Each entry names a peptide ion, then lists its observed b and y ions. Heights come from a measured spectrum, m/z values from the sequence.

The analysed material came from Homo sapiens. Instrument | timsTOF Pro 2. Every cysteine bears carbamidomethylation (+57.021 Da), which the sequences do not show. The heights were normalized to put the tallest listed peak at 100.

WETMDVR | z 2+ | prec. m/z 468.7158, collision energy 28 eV
274.187, 53% (y2)
316.129, 30% (b2)
389.214, 27% (y3)
417.177, 9% (b3)
520.255, 36% (y4)
548.217, 15% (b4)
621.302, 55% (y5)
663.244, 9% (b5)
750.345, 100% (y6)

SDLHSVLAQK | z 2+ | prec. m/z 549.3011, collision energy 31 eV
346.208, 85% (y3)
459.293, 20% (y4)
540.241, 67% (b5)
558.361, 97% (y5)
639.310, 90% (b6)
645.393, 38% (y6)
752.394, 100% (b7)
782.452, 61% (y7)
823.431, 90% (b8)

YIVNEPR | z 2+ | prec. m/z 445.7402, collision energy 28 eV
272.172, 22% (y2)
277.155, 7% (b2)
401.214, 7% (y3)
515.257, 34% (y4)
614.326, 100% (y5)
727.410, 9% (y6)

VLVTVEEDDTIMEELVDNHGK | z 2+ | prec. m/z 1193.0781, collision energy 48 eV
213.160, 65% (b2)
312.228, 52% (b3)
341.193, 12% (y3)
413.276, 52% (b4)
455.236, 27% (y4)
512.344, 33% (b5)
570.263, 100% (y5)
641.387, 26% (b6)
669.331, 52% (y6)
770.429, 51% (b7)
782.416, 60% (y7)
885.456, 45% (b8)
911.458, 49% (y8)
1000.483, 29% (b9)
1101.531, 27% (b10)
1171.541, 12% (y10)
1345.656, 52% (b12)
1385.673, 43% (y12)
1500.700, 30% (y13)

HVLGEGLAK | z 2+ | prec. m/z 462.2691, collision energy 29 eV
218.150, 54% (y2)
237.135, 11% (b2)
331.234, 28% (y3)
350.219, 40% (b3)
388.255, 52% (y4)
407.240, 22% (b4)
517.298, 29% (y5)
536.283, 36% (b5)
574.320, 100% (y6)
593.304, 64% (b6)
687.404, 38% (y7)
706.388, 40% (b7)
777.425, 42% (b8)
786.472, 86% (y8)

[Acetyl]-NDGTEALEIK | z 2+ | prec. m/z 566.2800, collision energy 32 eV
260.197, 95% (y2)
389.239, 100% (y3)
430.157, 12% (b4)
502.324, 61% (y4)
559.199, 67% (b5)
573.361, 73% (y5)
630.237, 31% (b6)
743.321, 51% (b7)
872.363, 55% (b8)
985.447, 46% (b9)